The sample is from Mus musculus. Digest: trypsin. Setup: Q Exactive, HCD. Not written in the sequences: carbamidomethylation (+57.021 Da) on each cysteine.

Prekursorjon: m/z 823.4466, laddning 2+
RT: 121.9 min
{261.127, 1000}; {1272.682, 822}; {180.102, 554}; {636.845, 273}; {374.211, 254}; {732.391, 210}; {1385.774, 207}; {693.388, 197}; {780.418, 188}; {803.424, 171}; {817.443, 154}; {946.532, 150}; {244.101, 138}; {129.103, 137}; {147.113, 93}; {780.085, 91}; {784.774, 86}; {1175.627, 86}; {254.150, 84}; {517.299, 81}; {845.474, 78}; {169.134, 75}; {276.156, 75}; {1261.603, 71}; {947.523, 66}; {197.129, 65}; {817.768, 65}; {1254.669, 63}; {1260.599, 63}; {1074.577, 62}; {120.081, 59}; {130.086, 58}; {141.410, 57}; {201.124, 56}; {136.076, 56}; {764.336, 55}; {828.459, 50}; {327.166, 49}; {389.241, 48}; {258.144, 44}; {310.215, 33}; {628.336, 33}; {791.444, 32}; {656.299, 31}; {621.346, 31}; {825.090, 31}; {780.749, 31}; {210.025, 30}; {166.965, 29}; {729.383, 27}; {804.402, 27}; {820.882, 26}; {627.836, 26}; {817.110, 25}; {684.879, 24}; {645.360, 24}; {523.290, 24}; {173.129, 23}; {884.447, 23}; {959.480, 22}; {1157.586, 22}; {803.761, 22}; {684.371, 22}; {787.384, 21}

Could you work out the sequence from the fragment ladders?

Neutral precursor mass: 1644.879 Da, from m/z 823.4466 at charge 2+.

y series | from C-terminus | start H2O + H+ (19.018):
y1 147.113: +128.095 = K
y2 276.156: +129.043 = E
y3 389.241: +113.085 = L/I
y? 517.299: +128.058 = possibly Q, or A + G
y? 645.360: +128.061 = Q
y? 732.391: +87.031 = S
y? 845.474: +113.083 = L/I
y? 1074.577: +229.103 = possibly Q + T
y? 1175.627: +101.050 = T
y? 1272.682: +97.055 = P
y? 1385.774: +113.092 = L/I
Remaining mass between the last y ion and MH+: 260.11 = possibly L/I + M(+15.99), or P + Y

The b ions, taken from the N-terminus, build up from a proton (1.007):
b2 261.127: +260.120 = possibly L/I + M(+15.99), or P + Y
b3 374.211: +113.084 = L/I

Result: {260.120}LPT{229.103}LSQ{128.058}LEK, incomplete where a mass is shown. L is written for L/I.

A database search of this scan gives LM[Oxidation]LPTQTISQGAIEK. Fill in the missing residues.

260.120 Da is LM[Oxidation], whose residues add up to 260.119.
229.103 Da is QT, whose residues add up to 229.106.
128.058 Da is GA, whose residues add up to 128.059.
Peptide mass: 1644.876 Da (calculated).

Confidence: 99%
Peaks accounted for: {"y1-H2O": 129.103, "y1-NH3": 130.086, "y1": 147.113, "int IS-CO": 173.129, "b2-CH4SO": 197.129, "int IS": 201.124, "y2-H2O": 258.144, "b2": 261.127, "y2": 276.156, "b3-CH4SO": 310.215, "int PTQ": 327.166, "b3": 374.211, "y3": 389.241, "y5": 517.299, "y12-H2O^2": 627.836, "y6-NH3": 628.336, "y12^2": 636.845, "y6": 645.360, "y13-NH3^2": 684.879, "y13^2": 693.388, "y7": 732.391, "precursor-CH4SO^2": 791.444, "y8": 845.474, "y10": 1074.577, "y11": 1175.627, "y12-H2O": 1254.669, "y12": 1272.682, "y13": 1385.774}